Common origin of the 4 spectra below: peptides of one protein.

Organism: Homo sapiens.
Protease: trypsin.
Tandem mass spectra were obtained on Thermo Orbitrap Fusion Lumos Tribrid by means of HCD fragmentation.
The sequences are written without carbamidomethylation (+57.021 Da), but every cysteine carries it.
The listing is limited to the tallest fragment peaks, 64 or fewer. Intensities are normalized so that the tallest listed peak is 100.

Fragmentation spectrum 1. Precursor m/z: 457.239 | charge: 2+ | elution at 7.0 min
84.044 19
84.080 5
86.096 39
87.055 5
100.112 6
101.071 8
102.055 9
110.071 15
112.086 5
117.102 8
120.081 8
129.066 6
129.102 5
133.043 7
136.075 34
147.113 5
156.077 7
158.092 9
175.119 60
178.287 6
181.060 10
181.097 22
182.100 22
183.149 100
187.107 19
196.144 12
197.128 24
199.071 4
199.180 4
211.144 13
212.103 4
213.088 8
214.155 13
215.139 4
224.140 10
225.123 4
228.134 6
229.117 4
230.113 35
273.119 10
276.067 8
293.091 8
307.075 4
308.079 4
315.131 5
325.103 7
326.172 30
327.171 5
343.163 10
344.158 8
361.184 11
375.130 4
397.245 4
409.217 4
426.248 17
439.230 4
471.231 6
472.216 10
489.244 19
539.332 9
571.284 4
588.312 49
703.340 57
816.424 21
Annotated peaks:
175.119  y1 +R
361.184  y3 +AD
489.244  y4 +Q
588.312  y5 +V
703.340  y6 +D
816.424  y7 +L
211.144  b2 +PL
326.172  b3 +D
158.092  y1-NH3
273.119  y2-NH3
344.158  y3-NH3
471.231  y4-H2O
472.216  y4-NH3
571.284  y5-NH3
183.149  a2
228.134  int. VQ
229.117  int. LD
315.131  int. QAD
343.163  int. DVQ
84.044  imm(Q-NH3)
86.096  imm(L/I)
101.071  imm(Q)
112.086  imm(R-NH3)
Best candidate: PLDVQADR (confidence 99%)

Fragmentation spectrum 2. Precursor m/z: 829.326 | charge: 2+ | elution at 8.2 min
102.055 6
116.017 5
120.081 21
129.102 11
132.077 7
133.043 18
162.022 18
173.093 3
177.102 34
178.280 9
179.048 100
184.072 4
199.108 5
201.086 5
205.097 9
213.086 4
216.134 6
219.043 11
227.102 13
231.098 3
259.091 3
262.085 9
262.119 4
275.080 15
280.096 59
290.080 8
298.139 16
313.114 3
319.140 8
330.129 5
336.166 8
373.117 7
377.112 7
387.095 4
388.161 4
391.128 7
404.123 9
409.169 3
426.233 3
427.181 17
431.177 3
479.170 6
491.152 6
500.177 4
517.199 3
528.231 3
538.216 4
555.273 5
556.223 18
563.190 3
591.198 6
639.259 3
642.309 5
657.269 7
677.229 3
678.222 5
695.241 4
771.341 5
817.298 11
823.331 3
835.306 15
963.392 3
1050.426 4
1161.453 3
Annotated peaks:
179.048  y1 +C
280.096  y2 +T
835.306  y7
963.392  y8 +K
1050.426  y9 +S
205.097  b2 +GF
319.140  b3 +N
479.170  b4 +C
695.241  b6 +ES
823.331  b7 +K
262.085  y2-H2O
391.128  y3-H2O
817.298  y7-H2O
1161.453  y10-H2O
591.198  b5-NH3
677.229  b6-H2O
678.222  b6-NH3
177.102  a2
173.093  int. EA-CO
199.108  int. PE-CO
201.086  int. EA
213.086  int. ET-H2O
216.134  int. SK
227.102  int. PE
231.098  int. ET
259.091  int. EE
262.119  int. FN
275.080  int. NC
290.080  int. CE
298.139  int. PEA
330.129  int. EAE
377.112  int. CES
404.123  int. NCE
426.233  int. KPEA
427.181  int. PEAE
431.177  int. AEET
491.152  int. NCES
556.223  int. PEAEE
657.269  int. PEAEET
102.055  imm(E)
120.081  imm(F)
133.043  imm(C(cam))
Best candidate: GFNCESKPEAEETC (confidence 99%)

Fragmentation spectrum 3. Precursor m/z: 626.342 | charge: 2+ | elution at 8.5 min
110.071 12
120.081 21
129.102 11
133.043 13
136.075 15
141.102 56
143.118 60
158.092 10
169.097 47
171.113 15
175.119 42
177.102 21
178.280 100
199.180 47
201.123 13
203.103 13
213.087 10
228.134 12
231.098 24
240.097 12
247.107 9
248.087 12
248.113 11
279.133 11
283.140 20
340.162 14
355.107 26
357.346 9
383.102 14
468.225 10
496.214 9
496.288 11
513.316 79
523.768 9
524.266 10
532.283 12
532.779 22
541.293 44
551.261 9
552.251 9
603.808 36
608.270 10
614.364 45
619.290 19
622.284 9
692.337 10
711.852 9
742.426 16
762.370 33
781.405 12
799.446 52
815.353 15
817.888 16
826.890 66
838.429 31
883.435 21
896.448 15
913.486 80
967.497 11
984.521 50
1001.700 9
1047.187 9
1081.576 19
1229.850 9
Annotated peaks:
175.119  y1 +R
513.316  y4 +PIQ
614.364  y5 +T
742.426  y6 +Q
799.446  y7 +G
913.486  y8 +N
984.521  y9 +A
1081.576  y10 +P
541.293  y10^2+
171.113  b2 +AV
158.092  y1-NH3
496.288  y4-NH3
967.497  y9-NH3
532.283  y10-H2O^2+
532.779  y10-NH3^2+
143.118  a2
283.140  int. PAN
340.162  int. PANG
Best candidate: AVPANGQTPIQR (confidence 99%)

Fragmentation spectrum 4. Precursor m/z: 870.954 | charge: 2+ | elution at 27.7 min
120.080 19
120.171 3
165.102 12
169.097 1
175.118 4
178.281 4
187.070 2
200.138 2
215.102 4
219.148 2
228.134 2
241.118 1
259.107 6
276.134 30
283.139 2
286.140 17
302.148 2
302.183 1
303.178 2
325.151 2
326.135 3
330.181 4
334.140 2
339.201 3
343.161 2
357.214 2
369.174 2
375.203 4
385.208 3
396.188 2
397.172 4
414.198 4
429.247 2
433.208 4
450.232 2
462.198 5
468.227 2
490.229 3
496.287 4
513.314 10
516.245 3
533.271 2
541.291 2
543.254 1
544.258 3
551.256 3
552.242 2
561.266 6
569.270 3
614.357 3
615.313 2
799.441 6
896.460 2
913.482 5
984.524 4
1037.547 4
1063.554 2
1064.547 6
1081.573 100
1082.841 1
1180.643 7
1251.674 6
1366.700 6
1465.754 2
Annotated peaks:
175.118  y1 +R
303.178  y2 +Q
513.314  y4 +PI
614.357  y5 +T
799.441  y7 +GQ
913.482  y8 +N
984.524  y9 +A
1081.573  y10 +P
541.291  y10^2+
1180.643  y11 +V
1251.674  y12 +A
1366.700  y13 +D
276.134  b2 +FQ
375.203  b3 +V
490.229  b4 +D
561.266  b5 +A
496.287  y4-NH3
896.460  y8-NH3
1063.554  y10-H2O
1064.547  y10-NH3
259.107  b2-NH3
543.254  b5-H2O
533.271  a5
169.097  int. PA
187.070  int. DA
200.138  int. QV-CO
215.102  int. VD
228.134  int. QV
283.139  int. PAN
286.140  int. VDA
339.201  int. PIQ
343.161  int. QVD
385.208  int. VDAV
414.198  int. QVDA
569.270  int. PANGQT
120.080  imm(F)
Best candidate: FQVDAVPANGQTPIQR (confidence 99%)

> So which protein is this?
Fibronectin (FN1, P02751).